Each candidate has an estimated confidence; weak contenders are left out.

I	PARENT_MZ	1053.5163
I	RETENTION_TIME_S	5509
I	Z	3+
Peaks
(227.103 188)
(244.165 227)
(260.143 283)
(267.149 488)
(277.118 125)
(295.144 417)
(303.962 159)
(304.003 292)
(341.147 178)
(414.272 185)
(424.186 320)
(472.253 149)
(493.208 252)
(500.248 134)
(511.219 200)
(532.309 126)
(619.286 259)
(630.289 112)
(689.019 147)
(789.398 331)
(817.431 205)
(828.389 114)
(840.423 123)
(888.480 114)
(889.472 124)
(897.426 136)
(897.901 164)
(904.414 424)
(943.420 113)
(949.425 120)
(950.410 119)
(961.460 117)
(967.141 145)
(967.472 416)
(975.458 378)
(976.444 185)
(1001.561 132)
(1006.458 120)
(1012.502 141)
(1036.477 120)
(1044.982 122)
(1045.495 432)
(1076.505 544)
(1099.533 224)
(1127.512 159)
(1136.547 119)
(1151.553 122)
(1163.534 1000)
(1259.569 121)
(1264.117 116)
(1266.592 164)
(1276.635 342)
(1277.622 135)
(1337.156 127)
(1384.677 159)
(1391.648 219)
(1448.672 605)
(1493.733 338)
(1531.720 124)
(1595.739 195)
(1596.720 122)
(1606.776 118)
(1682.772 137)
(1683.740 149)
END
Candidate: MKPEFESAAEVLHGEGDSSGVLAAVDATVNK
How sure: 60%
Interpreted peaks:
532.309  y5
888.480  y9
1001.561  y10
1337.156  y27++
967.141  y29+++
260.143  b2
828.389  b15++
949.425  b18-NH3++
1127.512  b22-NH3++
1391.648  b28-NH3++
967.472  y29+++ isotope

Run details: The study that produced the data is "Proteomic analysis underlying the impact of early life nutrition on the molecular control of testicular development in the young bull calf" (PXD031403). The sample was prepared from Bos taurus. Conditions of this sample: material: testes parenchyma. The proteins underwent trypsin digestion. Instrument: Q Exactive; fragmentation: HCD.